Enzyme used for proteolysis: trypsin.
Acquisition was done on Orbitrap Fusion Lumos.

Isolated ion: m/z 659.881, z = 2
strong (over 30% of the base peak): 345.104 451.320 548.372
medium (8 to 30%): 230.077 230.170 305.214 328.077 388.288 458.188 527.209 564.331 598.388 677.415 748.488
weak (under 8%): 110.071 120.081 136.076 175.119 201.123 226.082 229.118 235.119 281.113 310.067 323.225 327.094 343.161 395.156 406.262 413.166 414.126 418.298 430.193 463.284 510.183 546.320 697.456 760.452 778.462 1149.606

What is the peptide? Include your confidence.
1. DNDLISLPK[TMTpro] 0.99

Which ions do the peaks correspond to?
internal-IS = 201.123, internal-DL = 229.118, b2 = 230.077, whole tag = 305.214, b3-H2O = 327.094, b3-NH3 = 328.077, internal-NDL = 343.161, b3 = 345.104, a4 = 430.193, y1 = 451.320, b4 = 458.188, y2 = 548.372, y4 = 748.488

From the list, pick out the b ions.
b2, b3 and b4.